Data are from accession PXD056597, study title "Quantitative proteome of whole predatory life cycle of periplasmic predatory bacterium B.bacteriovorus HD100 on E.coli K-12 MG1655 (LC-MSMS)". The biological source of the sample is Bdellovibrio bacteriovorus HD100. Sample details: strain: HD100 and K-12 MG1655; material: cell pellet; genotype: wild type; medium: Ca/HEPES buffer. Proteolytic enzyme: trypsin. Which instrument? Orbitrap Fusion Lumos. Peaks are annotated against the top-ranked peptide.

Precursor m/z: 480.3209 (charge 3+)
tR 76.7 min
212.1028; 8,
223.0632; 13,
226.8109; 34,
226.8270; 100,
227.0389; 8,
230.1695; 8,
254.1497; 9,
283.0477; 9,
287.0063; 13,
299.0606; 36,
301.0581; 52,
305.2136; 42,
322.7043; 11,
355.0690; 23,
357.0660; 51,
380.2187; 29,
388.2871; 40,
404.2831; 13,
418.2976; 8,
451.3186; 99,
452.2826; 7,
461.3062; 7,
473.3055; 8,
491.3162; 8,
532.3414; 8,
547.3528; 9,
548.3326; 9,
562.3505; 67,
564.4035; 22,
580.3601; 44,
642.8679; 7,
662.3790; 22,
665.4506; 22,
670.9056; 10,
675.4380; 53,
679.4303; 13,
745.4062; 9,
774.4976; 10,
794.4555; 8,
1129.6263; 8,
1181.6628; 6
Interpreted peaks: 451.3186 -> y1 | 562.3505 -> b3 | 675.4380 -> b4 | 305.2136 -> intact tag | 564.4035 -> y2 | 665.4506 -> y3 | 404.2831 -> b1 | 774.4976 -> b5 | 473.3055 -> b2-H2O | 491.3162 -> b2
Ranked matches:
1. [+304.2071]-VSALVTLK[+304.2071], probability 99%
PTMs: a TMTpro tag on the N-terminus and a TMTpro tag on K8
Elemental formula: C54[13C]14H121N11[15N]4O17
Error: -0.5 ppm
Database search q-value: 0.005
Protein: tRNA (guanine-N(1)-)-methyltransferase (trmD, Q6ML97)
Protein positions: 209-216
Protein's organism: Bdellovibrio bacteriovorus
Residues the ladder does not order: none